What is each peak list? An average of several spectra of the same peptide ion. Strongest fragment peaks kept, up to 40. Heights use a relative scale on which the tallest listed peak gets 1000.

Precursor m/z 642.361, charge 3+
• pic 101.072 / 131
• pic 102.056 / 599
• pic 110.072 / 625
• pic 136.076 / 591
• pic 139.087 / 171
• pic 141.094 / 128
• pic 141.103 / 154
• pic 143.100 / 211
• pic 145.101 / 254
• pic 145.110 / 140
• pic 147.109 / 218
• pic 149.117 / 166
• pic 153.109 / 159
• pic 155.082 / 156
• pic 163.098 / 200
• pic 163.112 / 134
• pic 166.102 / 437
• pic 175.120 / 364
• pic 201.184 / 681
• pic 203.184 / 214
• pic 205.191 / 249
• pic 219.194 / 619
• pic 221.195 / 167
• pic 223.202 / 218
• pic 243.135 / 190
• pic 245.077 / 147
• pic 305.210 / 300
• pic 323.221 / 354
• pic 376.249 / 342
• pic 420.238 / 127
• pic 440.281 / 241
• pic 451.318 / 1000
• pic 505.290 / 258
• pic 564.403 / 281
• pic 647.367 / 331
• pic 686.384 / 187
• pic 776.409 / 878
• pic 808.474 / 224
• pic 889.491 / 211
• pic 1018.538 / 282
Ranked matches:
* [iTRAQ8plex]-AEAAELEVDELK[iTRAQ8plex] (high, 99%)
Elemental formula: C70[13C]14H141N19[15N]2O29; Theoretical neutral mass: 1924.0614 Da; Intensity explained: 38%; Species: Escherichia coli; Stretches of unproven order: D9-E10
Interpreted peaks: 451.318 [y1], 776.409 [b5], 102.056 [Imm-E], 376.249 [b1], 647.367 [b4], 305.210 [intact tag], 1018.538 [b7], 564.403 [y2], 505.290 [b2], 808.474 [y4], 889.491 [b6]

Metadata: The biological source of the sample is Escherichia coli. Tandem mass spectra were obtained by HCD.